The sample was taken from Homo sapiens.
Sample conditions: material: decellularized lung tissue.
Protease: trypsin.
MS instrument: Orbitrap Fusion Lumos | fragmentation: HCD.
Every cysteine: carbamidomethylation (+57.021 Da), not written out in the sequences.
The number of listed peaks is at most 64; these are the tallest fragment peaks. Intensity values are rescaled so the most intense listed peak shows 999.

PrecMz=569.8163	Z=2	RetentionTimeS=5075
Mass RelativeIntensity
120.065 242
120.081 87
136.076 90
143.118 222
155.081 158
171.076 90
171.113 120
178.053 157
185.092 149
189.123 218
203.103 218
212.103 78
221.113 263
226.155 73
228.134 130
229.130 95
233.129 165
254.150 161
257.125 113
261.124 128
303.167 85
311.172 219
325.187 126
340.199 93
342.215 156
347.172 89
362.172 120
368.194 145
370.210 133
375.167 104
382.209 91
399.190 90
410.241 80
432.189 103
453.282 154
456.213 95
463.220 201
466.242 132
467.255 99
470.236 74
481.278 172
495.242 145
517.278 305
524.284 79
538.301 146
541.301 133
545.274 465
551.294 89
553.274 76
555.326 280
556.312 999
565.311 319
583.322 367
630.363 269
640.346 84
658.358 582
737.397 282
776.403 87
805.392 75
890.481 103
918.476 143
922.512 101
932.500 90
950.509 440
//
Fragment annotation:
- 556.312: y7
- 950.509: b13
- 583.322: b8
- 565.311: b8-18
- 737.397: b10
- 555.326: a8
- 311.172: int(GGVP)
- 189.123: y2
- 481.278: int(PGVGGL)
- 254.150: int(GVP)
- 342.215: a5
- 368.194: int(PGVGG)
- 370.210: b5
- 466.242: b7-18
- 228.134: y3-18
- 171.113: y2-18
- 257.125: b4
- 922.512: a13
- 229.130: a4
- 932.500: b13-18
- 303.167: y4
Peptide: AGAGLGGVPGVGGLG - 90%
Calculated mass: 1137.6142 Da; Explained intensity: 43%; Backbone bonds with an ion: 6 of 14; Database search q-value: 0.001; Protein's organism: Homo sapiens; Termini: one end was not made by the enzyme; Order not shown by the fragments: A1-G4, G6-V8, P9-G10, L14-G15